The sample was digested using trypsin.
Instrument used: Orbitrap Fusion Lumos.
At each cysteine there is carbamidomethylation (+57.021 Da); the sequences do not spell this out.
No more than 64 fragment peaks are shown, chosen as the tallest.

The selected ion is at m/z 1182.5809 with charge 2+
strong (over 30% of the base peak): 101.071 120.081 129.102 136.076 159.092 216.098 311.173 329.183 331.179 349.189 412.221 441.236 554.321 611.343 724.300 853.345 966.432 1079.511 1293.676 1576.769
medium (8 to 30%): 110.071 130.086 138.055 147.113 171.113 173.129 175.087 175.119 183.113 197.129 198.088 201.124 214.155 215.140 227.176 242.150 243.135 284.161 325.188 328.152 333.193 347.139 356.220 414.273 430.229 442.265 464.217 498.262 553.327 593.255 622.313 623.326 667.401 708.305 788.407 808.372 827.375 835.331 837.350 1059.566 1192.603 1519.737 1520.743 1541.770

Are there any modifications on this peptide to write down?
Yes. Mods: oxidation on W19.

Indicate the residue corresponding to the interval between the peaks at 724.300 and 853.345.
The spacing of 129.045 matches glutamate (E), whose residue mass is 129.043.

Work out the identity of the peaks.
101.071: Imm-Q; 129.102: y1-H2O+; 130.086: y1-NH3+; 147.113: y1+; 159.092: Imm-W; 173.129: a2+; 183.113: b2-H2O+; 197.129: internal-LT-H2O; 198.088: internal-SQ-H2O; 201.124: b2+; 214.155: internal-QL-CO; 215.140: internal-LT; 216.098: internal-SQ; 227.176: internal-LL; 242.150: internal-QL; 243.135: internal-EL; 311.173: b3-H2O+; 328.152: internal-PTE; 329.183: b3+; 331.179: y2-H2O+; 347.139: internal-TNM; 349.189: y2+; 356.220: internal-ELL; 414.273: a4+; 430.229: internal-SQLT; 441.236: internal-PTEL; 442.265: b4+; 464.217: y3+; 554.321: internal-PTELL; 593.255: y4+; 667.401: internal-PTELLI; 724.300: y5+; 788.407: b7+; 835.331: y6-H2O+; 853.345: y6+; 966.432: y7+; 1079.511: y8+; 1192.603: y9+; 1519.737: y12+; 1520.743: y12+ iso1; 1576.769: y13+

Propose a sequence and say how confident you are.
1) ISQLTNMGPTELLIEMEDW[+15.9949]K | 0.98